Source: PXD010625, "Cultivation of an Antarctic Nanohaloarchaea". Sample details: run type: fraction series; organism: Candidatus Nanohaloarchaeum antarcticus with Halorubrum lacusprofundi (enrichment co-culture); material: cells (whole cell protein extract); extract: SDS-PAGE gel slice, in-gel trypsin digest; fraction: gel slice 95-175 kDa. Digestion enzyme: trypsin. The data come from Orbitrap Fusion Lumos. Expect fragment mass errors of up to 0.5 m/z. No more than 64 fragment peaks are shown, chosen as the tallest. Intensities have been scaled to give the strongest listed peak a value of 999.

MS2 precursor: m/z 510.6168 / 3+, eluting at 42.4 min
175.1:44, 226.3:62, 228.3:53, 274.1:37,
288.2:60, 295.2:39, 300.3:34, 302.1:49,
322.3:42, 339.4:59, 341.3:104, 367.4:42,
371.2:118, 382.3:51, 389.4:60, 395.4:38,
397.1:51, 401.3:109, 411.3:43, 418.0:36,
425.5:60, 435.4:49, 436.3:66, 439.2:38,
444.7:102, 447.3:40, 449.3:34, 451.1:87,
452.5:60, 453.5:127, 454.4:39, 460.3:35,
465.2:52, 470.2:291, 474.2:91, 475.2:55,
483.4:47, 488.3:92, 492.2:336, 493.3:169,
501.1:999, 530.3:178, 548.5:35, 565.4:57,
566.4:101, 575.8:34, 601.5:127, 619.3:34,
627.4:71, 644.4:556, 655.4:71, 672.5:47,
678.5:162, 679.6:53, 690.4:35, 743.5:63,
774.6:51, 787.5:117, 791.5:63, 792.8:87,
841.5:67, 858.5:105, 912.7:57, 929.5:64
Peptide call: [Carbamidomethyl]-LMSVIADVNELIR, probability 0.55; else LM[Carbamidomethyl]SVIADVNELIR, probability 0.15
The site of the modification is ambiguous.
Fragment matches under the best match:
y(1): 175.1
y(2): 288.2
b(2): 302.1
b(3)-H2O: 371.2
b(3): 389.4
y(3): 401.3
b(4)-H2O: 470.2
b(4): 488.3
b(9)-H2O++: 492.2
b(9)++: 501.1
y(4): 530.3
b(10)++: 565.4
b(5): 601.5
y(5)-NH3: 627.4
y(5): 644.4
b(6): 672.5
b(12)++: 678.5
y(6): 743.5
b(7): 787.5
y(7): 858.5
y(8): 929.5